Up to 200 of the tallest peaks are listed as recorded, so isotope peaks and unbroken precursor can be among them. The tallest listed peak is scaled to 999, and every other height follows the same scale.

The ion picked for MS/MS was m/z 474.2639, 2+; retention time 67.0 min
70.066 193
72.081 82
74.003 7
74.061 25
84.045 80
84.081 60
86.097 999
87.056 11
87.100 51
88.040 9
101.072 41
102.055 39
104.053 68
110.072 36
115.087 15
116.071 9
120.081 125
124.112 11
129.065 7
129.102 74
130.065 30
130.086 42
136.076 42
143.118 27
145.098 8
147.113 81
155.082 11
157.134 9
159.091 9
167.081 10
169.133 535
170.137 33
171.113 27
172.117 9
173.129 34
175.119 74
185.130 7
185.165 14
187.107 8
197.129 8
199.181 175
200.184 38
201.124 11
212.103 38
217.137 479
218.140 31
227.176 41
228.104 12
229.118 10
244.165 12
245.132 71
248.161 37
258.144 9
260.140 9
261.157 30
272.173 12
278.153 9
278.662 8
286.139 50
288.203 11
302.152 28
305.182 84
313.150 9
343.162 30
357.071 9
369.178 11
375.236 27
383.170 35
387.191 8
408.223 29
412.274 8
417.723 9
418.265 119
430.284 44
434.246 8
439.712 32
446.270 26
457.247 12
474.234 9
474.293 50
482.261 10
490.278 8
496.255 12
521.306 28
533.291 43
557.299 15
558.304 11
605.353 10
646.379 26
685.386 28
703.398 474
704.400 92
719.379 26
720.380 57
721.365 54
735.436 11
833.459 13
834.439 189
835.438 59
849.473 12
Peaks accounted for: 147.113 y1 +K | 248.161 y2 +T | 305.182 y3 +G | 418.265 y4 +L | 533.291 y5 +D | 646.379 y6 +L | 703.398 y7 +G | 834.439 y8 +M | 417.723 y8^2 | 245.132 b2 +LM | 302.152 b3 +G | 129.102 y1-H2O | 130.086 y1-NH3 | 201.124 y4-NH3^2 | 258.144 y5-H2O^2 | 685.386 y7-H2O | 217.137 a2 | 143.118 internal GL-CO | 171.113 internal GL | 229.118 internal LD | 286.139 internal GLD | 74.061 immonium T | 84.081 immonium K-NH3 | 86.097 immonium L/I | 88.040 immonium D | 104.053 immonium M | 87.100 immonium L/I M+1 | 218.140 a2 M+1 | 704.400 y7 M+1 | 835.438 y8 M+1
Candidates:
* LMGLDLGTK, near certain, 99%
Mods: none | Monoisotopic mass: 946.5158 Da | Bond coverage: 8 of 8 | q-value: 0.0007 | Protein match: Putative pre-16S rRNA nuclease (ruvX, A0A3G8M5V4) | Location: 19-27 | Neutral mass: 946.513 Da

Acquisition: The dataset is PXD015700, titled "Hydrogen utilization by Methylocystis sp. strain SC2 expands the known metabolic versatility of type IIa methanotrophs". Source organism: Methylocystis hydrogenophila. Experimental condition: strain: SC2; material: cells. Peptides were generated by digestion with trypsin. These spectra were measured on Q Exactive.